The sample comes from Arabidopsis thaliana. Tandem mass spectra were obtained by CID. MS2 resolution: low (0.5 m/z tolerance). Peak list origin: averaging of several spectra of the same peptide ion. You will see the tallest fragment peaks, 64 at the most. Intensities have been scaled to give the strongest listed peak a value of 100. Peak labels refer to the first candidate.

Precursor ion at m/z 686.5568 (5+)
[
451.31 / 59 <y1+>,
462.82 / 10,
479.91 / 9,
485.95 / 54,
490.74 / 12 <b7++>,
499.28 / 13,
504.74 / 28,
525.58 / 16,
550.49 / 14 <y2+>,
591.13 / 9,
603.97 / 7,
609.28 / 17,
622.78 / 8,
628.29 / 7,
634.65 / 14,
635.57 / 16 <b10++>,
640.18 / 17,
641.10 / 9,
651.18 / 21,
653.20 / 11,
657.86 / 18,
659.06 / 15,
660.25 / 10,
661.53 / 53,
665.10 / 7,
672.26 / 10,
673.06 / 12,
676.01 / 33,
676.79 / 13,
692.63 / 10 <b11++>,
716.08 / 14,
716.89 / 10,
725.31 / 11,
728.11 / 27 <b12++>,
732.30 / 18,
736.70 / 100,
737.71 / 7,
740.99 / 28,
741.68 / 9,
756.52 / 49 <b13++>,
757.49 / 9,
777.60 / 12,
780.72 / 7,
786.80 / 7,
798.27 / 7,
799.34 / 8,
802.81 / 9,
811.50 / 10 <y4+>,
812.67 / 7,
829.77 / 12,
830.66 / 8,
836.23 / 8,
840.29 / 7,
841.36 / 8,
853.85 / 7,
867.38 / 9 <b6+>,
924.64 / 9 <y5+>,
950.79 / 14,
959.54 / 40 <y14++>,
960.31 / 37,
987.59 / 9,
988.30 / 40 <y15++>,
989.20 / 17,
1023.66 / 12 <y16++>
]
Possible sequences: {"(itraq8)-HTGPGILSMANAGPNTN(deam)GSQFFIC(cam)TVK(itraq8)": 0.70, "(itraq8)-HTGPGILSMANAGPN(deam)TNGSQFFIC(cam)TVK(itraq8)": 0.15, "(itraq8)-HTGPGILSMANAGPNTNGSQ(deam)FFIC(cam)TVK(itraq8)": 0.10}
Too few site-determining ions to place the modification firmly.
Protein match: Peptidyl-prolyl cis-trans isomerase CYP20-3, chloroplastic (CYP20-3, P34791)
Location: 183-209
Organism: Arabidopsis thaliana